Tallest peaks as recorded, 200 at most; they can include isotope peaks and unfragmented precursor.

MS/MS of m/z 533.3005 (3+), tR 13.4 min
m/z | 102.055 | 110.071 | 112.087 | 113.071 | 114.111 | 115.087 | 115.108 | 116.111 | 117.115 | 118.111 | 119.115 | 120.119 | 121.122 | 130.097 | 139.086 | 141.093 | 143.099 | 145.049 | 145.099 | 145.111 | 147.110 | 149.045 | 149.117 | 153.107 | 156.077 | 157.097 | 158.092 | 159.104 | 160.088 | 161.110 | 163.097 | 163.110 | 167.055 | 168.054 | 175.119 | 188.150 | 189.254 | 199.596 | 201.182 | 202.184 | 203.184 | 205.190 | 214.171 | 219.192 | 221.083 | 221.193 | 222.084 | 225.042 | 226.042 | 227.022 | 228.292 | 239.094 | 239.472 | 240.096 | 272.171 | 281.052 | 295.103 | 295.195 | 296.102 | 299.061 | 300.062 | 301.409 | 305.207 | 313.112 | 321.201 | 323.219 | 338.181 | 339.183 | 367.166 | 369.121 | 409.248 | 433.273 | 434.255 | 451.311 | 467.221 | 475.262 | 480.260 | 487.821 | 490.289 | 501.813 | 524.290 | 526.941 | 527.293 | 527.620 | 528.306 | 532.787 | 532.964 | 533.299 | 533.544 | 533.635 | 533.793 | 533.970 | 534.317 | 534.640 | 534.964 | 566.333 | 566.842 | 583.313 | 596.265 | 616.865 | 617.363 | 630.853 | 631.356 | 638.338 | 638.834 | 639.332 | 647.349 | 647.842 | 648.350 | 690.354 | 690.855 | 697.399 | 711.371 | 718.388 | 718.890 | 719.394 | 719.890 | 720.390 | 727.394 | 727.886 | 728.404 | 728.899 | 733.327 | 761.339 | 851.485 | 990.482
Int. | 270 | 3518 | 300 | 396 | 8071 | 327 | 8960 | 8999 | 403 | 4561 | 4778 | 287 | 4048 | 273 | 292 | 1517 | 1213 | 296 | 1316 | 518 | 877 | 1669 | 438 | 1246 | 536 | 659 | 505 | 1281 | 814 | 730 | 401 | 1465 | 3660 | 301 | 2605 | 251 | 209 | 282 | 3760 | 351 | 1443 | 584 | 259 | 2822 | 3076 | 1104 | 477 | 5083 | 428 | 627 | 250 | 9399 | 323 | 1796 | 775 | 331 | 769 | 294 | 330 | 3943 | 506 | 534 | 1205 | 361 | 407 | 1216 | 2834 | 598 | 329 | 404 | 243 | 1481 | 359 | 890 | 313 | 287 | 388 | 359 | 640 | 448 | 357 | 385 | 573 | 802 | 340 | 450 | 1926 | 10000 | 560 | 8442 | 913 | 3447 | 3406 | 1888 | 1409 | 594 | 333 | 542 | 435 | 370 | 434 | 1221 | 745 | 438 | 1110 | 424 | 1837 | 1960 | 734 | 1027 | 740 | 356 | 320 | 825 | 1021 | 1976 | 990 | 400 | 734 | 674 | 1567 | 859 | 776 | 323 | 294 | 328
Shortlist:
#1 [iTRAQ8plex]-QK[iTRAQ8plex]HEEYR, firm, 99%
Mods: an iTRAQ 8-plex tag on the N-terminus and an iTRAQ 8-plex tag on K2
Elemental formula: C56[13C]14H112N20[15N]2O20
Share of listed intensity explained: 45%
Bond coverage: 6 of 6
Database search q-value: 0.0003
Organism: Penaeus vannamei
Order not shown by the fragments: none
Fragment assignments: y1 = 175.119; y2 = 338.181; y3 = 467.221; y4 = 596.265; y5 = 733.327; y5(2+) = 367.166; y6(2+) = 583.313; b1 = 433.273; b3(2+) = 501.813; b4(2+) = 566.333; b5(2+) = 630.853; y1-NH3 = 158.092; precursor-H2O(3+) = 527.293; precursor-NH3(3+) = 527.620; precursor(3+) = 533.299; immonium E = 102.055; immonium H = 110.071; immonium R-NH3 = 112.087; reporter = 114.111; reporter = 115.108; reporter = 116.111; reporter = 117.115; reporter = 118.111; reporter = 119.115; reporter = 120.119; reporter = 121.122; y2 13C = 339.183; precursor(3+) 13C = 533.635; precursor(3+) 13C2 = 533.970; b5(2+) 13C = 631.356

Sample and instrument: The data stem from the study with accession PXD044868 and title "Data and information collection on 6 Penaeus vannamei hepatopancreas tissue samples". Species: Penaeus vannamei. Experimental condition: material: hepatopancreas; treatment: white spot syndrome virus infection; time: 12 h post infection. The digest was prepared with trypsin. Instrument: Q Exactive HF.